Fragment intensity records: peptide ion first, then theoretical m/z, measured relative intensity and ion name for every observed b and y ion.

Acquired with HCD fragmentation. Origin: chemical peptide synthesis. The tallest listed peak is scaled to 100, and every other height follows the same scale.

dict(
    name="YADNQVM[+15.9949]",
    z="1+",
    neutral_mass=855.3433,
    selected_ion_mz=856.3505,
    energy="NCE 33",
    ms2=[
    (166.053, 52.0, "y1+"),
    (235.108, 50.0, "b2+"),
    (265.122, 66.0, "y2+"),
    (350.135, 38.0, "b3+"),
    (393.180, 19.0, "y3+"),
    (464.178, 80.0, "b4+"),
    (507.223, 13.0, "y4+"),
    (592.236, 100.0, "b5+"),
    (691.305, 26.0, "b6+")
]
)

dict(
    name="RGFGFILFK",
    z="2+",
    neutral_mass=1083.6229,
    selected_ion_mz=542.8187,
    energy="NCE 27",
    ms2=[
    (147.113, 42.0, "y1+"),
    (294.181, 58.0, "y2+"),
    (339.690, 6.0, "b6++"),
    (396.232, 6.0, "b7++"),
    (407.265, 15.0, "y3+"),
    (418.220, 16.0, "b4+"),
    (520.349, 2.0, "y4+"),
    (565.288, 18.0, "b5+"),
    (678.372, 64.0, "b6+"),
    (791.456, 100.0, "b7+"),
    (928.529, 3.0, "y8+"),
    (938.525, 51.0, "b8+")
]
)

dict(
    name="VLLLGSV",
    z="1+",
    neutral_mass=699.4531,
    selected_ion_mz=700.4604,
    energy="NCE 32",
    ms2=[
    (118.086, 5.0, "y1+"),
    (205.118, 16.0, "y2+"),
    (213.160, 89.0, "b2+"),
    (262.140, 10.0, "y3+"),
    (326.244, 100.0, "b3+"),
    (375.224, 9.0, "y4+"),
    (439.328, 6.0, "b4+"),
    (488.308, 10.0, "y5+"),
    (496.349, 4.0, "b5+"),
    (583.381, 4.0, "b6+")
]
)

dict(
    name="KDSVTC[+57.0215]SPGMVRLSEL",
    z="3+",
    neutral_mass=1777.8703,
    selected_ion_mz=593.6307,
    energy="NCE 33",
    ms2=[
    (132.102, 86.0, "y1+"),
    (244.129, 30.0, "b2+"),
    (261.145, 6.0, "y2+"),
    (266.142, 9.0, "b5++"),
    (331.161, 15.0, "b3+"),
    (389.674, 2.0, "b7++"),
    (430.230, 35.0, "b4+"),
    (501.276, 100.0, "y9++"),
    (531.277, 27.0, "b5+"),
    (544.792, 2.0, "y10++"),
    (617.362, 32.0, "y5+"),
    (659.816, 12.0, "b12++"),
    (716.430, 48.0, "y6+"),
    (759.874, 9.0, "b14++"),
    (778.340, 38.0, "b7+"),
    (824.395, 19.0, "b15++"),
    (825.895, 2.0, "y15++"),
    (847.471, 27.0, "y7+"),
    (904.492, 80.0, "y8+"),
    (932.414, 12.0, "b9+"),
    (1001.545, 92.0, "y9+"),
    (1063.455, 3.0, "b10+"),
    (1088.577, 9.0, "y10+")
]
)

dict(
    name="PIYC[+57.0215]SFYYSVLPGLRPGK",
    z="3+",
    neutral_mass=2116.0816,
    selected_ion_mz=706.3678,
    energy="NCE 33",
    ms2=[
    (211.144, 5.0, "b2+"),
    (301.187, 3.0, "y3+"),
    (362.727, 26.0, "y7++"),
    (374.207, 3.0, "b3+"),
    (419.269, 2.0, "y8++"),
    (457.288, 1.0, "y4+"),
    (534.238, 4.0, "b4+"),
    (570.372, 2.0, "y5+"),
    (621.270, 3.0, "b5+"),
    (627.394, 11.0, "y6+"),
    (724.446, 100.0, "y7+"),
    (768.339, 13.0, "b6+"),
    (837.531, 15.0, "y8+"),
    (931.402, 14.0, "b7+"),
    (936.599, 3.0, "y9+"),
    (1023.631, 6.0, "y10+"),
    (1094.465, 3.0, "b8+"),
    (1181.497, 3.0, "b9+"),
    (1186.694, 2.0, "y11+")
]
)

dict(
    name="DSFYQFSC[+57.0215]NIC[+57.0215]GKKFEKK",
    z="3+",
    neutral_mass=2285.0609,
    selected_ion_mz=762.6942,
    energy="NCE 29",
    ms2=[
    (147.113, 43.0, "y1+"),
    (203.066, 18.0, "b2+"),
    (275.208, 17.0, "y2+"),
    (350.135, 24.0, "b3+"),
    (404.250, 5.0, "y3+"),
    (513.198, 9.0, "b4+"),
    (551.319, 10.0, "y4+"),
    (706.363, 10.0, "y11++"),
    (749.879, 51.0, "y12++"),
    (823.413, 100.0, "y13++"),
    (887.442, 65.0, "y14++"),
    (968.974, 53.0, "y15++"),
    (1024.561, 12.0, "y8+"),
    (1042.508, 16.0, "y16++")
]
)

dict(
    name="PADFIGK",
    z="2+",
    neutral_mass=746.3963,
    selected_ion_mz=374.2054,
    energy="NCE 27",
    ms2=[
    (147.113, 19.0, "y1+"),
    (169.097, 22.0, "b2+"),
    (204.134, 67.0, "y2+"),
    (284.124, 36.0, "b3+"),
    (317.218, 25.0, "y3+"),
    (431.193, 34.0, "b4+"),
    (464.287, 22.0, "y4+"),
    (544.277, 3.0, "b5+"),
    (579.314, 44.0, "y5+"),
    (650.351, 100.0, "y6+")
]
)

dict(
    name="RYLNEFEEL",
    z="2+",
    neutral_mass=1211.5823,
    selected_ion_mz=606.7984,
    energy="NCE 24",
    ms2=[
    (132.102, 24.0, "y1+"),
    (261.145, 16.0, "y2+"),
    (320.172, 2.0, "b2+"),
    (338.674, 4.0, "b5++"),
    (390.187, 5.0, "y3+"),
    (412.208, 9.0, "b6++"),
    (433.256, 7.0, "b3+"),
    (476.730, 16.0, "b7++"),
    (537.255, 3.0, "y4+"),
    (541.251, 14.0, "b8++"),
    (547.299, 9.0, "b4+"),
    (676.341, 44.0, "b5+"),
    (780.341, 1.0, "y6+"),
    (823.410, 52.0, "b6+"),
    (952.452, 100.0, "b7+"),
    (1081.495, 55.0, "b8+")
]
)

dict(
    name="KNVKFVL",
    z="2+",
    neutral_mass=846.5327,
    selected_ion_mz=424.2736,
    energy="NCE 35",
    ms2=[
    (132.102, 100.0, "y1+"),
    (231.170, 36.9, "y2+"),
    (243.145, 15.8, "b2+"),
    (309.192, 26.3, "b5++"),
    (342.214, 68.4, "b3+"),
    (358.726, 23.7, "b6++"),
    (378.239, 5.3, "y3+"),
    (470.309, 50.0, "b4+"),
    (506.334, 39.5, "y4+"),
    (605.402, 13.2, "y5+"),
    (617.377, 47.4, "b5+"),
    (716.445, 26.3, "b6+"),
    (719.445, 21.1, "y6+")
]
)

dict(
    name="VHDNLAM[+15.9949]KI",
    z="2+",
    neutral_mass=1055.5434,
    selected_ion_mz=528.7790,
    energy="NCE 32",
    ms2=[
    (132.102, 5.0, "y1+"),
    (237.135, 98.0, "b2+"),
    (260.197, 39.0, "y2+"),
    (325.666, 6.0, "b6++"),
    (352.162, 18.0, "b3+"),
    (407.232, 20.0, "y3+"),
    (463.232, 3.0, "b8++"),
    (466.204, 13.0, "b4+"),
    (478.269, 13.0, "y4+"),
    (479.245, 100.0, "y8++"),
    (579.289, 27.0, "b5+"),
    (591.353, 6.0, "y5+"),
    (650.326, 41.0, "b6+"),
    (705.396, 14.0, "y6+"),
    (797.361, 26.0, "b7+"),
    (820.423, 50.0, "y7+"),
    (925.456, 3.0, "b8+"),
    (957.482, 5.0, "y8+")
]
)

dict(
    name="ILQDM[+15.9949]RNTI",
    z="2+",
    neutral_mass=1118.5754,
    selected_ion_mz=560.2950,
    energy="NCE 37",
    ms2=[
    (132.102, 10.4, "y1+"),
    (227.175, 39.6, "b2+"),
    (233.150, 12.5, "y2+"),
    (355.234, 4.2, "b3+"),
    (503.294, 16.7, "y4+"),
    (503.753, 2.1, "y8++"),
    (650.329, 62.5, "y5+"),
    (765.356, 64.6, "y6+"),
    (773.397, 4.2, "b6+"),
    (887.440, 4.2, "b7+"),
    (893.415, 100.0, "y7+"),
    (988.488, 4.2, "b8+"),
    (1006.499, 33.3, "y8+")
]
)

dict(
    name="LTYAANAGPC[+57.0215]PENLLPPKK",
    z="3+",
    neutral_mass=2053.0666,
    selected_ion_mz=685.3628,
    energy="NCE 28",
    ms2=[
    (147.113, 5.0, "y1+"),
    (215.139, 22.0, "b2+"),
    (275.208, 2.0, "y2+"),
    (372.261, 6.0, "y3+"),
    (378.202, 4.0, "b3+"),
    (449.239, 4.0, "b4+"),
    (469.313, 100.0, "y4+"),
    (518.313, 8.0, "y9++"),
    (520.277, 3.0, "b5+"),
    (582.397, 8.0, "y5+"),
    (598.329, 1.0, "y10++"),
    (634.320, 2.0, "b6+"),
    (646.855, 14.0, "y11++"),
    (675.366, 17.0, "y12++"),
    (695.481, 3.0, "y6+"),
    (705.357, 3.0, "b7+"),
    (710.884, 10.0, "y13++"),
    (762.378, 3.0, "b8+"),
    (767.906, 14.0, "y14++"),
    (803.424, 21.0, "y15++"),
    (809.524, 6.0, "y7+"),
    (838.943, 18.0, "y16++"),
    (920.475, 28.0, "y17++"),
    (938.567, 2.0, "y8+"),
    (970.999, 9.0, "y18++"),
    (1019.461, 1.0, "b10+"),
    (1035.620, 23.0, "y9+"),
    (1195.650, 2.0, "y10+"),
    (1292.703, 10.0, "y11+"),
    (1349.725, 10.0, "y12+"),
    (1420.762, 3.0, "y13+"),
    (1472.684, 2.0, "b14+")
]
)

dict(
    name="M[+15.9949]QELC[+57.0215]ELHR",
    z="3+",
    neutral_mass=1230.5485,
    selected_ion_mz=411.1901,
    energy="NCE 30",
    ms2=[
    (156.593, 14.0, "y2++"),
    (175.119, 57.0, "y1+"),
    (213.135, 15.0, "y3++"),
    (276.101, 18.0, "b2+"),
    (277.656, 5.0, "y4++"),
    (312.178, 100.0, "y2+"),
    (357.671, 53.0, "y5++"),
    (405.144, 20.0, "b3+"),
    (414.213, 39.0, "y6++"),
    (425.262, 73.0, "y3+"),
    (478.735, 6.0, "y7++"),
    (518.228, 11.0, "b4+"),
    (554.305, 67.0, "y4+"),
    (714.335, 59.0, "y5+"),
    (827.419, 10.0, "y6+"),
    (956.462, 1.0, "y7+")
]
)